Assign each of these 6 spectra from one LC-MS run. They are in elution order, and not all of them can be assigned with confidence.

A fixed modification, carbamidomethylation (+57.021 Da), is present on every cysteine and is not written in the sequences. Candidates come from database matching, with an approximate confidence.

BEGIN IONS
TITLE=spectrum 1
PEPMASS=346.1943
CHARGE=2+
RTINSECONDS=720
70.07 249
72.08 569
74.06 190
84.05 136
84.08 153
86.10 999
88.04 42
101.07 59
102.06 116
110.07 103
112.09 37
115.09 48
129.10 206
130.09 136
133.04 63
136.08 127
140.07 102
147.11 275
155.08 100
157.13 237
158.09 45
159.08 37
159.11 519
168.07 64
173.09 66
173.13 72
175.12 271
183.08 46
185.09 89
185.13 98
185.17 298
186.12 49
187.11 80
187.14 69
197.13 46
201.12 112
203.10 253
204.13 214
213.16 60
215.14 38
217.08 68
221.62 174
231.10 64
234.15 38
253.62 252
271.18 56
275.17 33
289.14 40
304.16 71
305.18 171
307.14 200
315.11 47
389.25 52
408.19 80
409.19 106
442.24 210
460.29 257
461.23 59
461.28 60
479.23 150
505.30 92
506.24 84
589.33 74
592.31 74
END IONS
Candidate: VIM(+15.99)GAGK (confidence 0.80); alternatively other (confidence 0.20)
Annotation: 86.10: imm. L/I | 72.08: imm. V | 185.17: a2 | 147.11: y1 | 204.13: y2 | 129.10: y1-H2O | 84.08: imm. K-NH3 | 479.23: y5 | 130.09: y1-NH3 | 187.11: y2-NH3 | 592.31: y6 | 213.16: b2 | 186.12: y2-H2O | 275.17: y3

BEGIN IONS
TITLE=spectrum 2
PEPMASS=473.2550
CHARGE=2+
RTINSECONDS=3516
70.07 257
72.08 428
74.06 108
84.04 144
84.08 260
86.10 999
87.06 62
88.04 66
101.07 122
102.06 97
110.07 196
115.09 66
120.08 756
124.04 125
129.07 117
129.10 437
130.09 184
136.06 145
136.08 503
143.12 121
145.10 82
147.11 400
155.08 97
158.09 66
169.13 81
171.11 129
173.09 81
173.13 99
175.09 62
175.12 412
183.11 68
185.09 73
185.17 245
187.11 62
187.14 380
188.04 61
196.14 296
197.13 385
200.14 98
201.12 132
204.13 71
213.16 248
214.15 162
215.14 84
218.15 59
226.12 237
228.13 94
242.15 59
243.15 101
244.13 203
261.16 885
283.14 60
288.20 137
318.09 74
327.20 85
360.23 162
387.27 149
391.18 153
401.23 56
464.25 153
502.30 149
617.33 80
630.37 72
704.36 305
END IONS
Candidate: QISDDVLR (confidence 0.90)
Annotation: 86.10: imm. L/I | 72.08: imm. V | 175.12: y1 | 704.36: y6 | 214.15: a2 | 464.25: p-H2O++ | 502.30: y4 | 387.27: y3 | 84.04: imm. Q-NH3 | 288.20: y2 | 101.07: a1 | 617.33: y5 | 318.09: SDD internal | 88.04: imm. D | 158.09: y1-NH3 | 242.15: b2

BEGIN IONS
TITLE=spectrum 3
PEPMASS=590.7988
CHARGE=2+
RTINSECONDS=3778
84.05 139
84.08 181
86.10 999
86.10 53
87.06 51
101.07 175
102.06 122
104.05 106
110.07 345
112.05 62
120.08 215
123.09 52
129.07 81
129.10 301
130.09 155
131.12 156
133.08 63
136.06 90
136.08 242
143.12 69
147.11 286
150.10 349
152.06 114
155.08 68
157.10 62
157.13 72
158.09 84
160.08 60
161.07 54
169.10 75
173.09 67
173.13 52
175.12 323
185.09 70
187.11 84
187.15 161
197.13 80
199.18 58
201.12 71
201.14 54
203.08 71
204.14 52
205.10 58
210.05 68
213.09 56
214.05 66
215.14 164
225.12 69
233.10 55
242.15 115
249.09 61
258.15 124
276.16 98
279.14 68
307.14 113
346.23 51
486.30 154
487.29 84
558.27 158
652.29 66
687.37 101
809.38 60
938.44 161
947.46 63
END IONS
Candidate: no peptide assigned

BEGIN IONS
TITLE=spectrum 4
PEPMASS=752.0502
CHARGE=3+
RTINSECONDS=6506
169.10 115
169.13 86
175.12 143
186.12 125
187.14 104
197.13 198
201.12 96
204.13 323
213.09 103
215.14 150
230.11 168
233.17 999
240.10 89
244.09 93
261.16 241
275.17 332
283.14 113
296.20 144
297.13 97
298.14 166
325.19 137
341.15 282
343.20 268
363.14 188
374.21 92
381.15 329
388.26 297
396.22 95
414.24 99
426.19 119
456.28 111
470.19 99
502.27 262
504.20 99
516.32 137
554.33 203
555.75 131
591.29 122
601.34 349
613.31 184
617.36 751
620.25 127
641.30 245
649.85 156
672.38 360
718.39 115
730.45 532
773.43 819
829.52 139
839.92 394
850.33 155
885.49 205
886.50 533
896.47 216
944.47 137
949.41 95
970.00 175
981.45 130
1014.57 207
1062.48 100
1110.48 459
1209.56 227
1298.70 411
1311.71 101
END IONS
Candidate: not identified

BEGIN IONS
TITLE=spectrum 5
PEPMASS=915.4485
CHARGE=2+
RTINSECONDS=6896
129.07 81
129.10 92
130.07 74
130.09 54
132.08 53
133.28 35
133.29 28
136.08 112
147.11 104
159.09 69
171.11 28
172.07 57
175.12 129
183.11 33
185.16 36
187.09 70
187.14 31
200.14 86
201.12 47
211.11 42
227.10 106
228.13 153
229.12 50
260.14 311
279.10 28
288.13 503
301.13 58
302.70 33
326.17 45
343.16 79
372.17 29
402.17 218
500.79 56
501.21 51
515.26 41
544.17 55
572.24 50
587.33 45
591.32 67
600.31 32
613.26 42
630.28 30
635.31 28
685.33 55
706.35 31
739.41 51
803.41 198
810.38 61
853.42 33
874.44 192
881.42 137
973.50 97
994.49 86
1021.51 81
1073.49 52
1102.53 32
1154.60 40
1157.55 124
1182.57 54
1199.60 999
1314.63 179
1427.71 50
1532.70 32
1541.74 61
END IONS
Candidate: no peptide assigned

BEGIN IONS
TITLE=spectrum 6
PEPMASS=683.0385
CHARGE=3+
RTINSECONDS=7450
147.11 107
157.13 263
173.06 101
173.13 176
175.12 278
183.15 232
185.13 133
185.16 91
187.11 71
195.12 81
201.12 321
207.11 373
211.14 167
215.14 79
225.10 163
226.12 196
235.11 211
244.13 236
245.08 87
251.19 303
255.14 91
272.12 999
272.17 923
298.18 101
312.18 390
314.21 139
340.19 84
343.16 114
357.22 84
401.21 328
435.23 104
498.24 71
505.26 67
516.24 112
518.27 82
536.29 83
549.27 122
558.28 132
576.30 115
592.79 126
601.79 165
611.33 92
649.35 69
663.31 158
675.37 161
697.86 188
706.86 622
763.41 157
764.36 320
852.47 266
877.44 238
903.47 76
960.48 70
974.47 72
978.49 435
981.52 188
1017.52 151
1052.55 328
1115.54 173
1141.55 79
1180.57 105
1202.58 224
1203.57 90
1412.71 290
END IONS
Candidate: none found
Some peaks fit a peptide that may have been co-isolated: SLIAEGLALADHR (2+), giving 175.12: y1 | 201.12: b2 | 312.18: y2 | 314.21: b3 | 498.24: y4 | 611.33: y5 | 852.47: y8 | 981.52: y9 | 1052.55: y10

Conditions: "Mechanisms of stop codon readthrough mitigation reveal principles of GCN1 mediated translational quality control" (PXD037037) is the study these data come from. The study covers Caenorhabditis elegans and Homo sapiens. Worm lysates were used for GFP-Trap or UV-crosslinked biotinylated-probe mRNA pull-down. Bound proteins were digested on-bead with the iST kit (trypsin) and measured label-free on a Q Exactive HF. Proteolysis was carried out with trypsin. Mass spectrometer: Q Exactive HF. Fragmentation method: HCD.